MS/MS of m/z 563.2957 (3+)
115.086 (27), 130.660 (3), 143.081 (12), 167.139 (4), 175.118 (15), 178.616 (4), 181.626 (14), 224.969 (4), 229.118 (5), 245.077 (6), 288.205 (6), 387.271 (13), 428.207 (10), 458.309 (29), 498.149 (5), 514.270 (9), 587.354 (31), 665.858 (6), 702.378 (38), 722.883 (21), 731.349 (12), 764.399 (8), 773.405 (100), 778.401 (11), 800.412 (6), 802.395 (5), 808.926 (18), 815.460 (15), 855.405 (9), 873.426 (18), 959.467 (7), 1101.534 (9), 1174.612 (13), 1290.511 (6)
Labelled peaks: y1 (175.118), y2 (288.205), y3 (387.271), y4 (458.309), y5 (587.354), y6 (702.378), y7 (815.460), y10 (1174.612), y11++ (665.858), y12++ (722.883), y13++ (773.405), y14++ (808.926), b2 (143.081), b5 (514.270), b8 (873.426), b10 (1101.534), y13-H2O++ (764.399), y14-NH3++ (800.412), b8-H2O (855.405), b8-H2O++ (428.207), a2 (115.086), DL internal (229.118), DE internal (245.077)
Leading candidate: AATNRPFDLDEAVIR
Posterior probability: 0.99
Formula: C73H118N22O24
Precursor error: -2.2 ppm
Cleavages seen: 12 of 14
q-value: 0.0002
Specificity: one end was not made by the enzyme
Residues whose order the peaks leave open: P6-D8

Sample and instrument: Sampled organism(s): Arabidopsis thaliana. Experimental condition: genotype: DCS2 overexpression (YFP tag); treatment: immunoprecipitation bait DCS2 (YFP tag). Enzyme used for proteolysis: trypsin. Fragmentation was carried out by HCD, with Orbitrap Fusion as the instrument.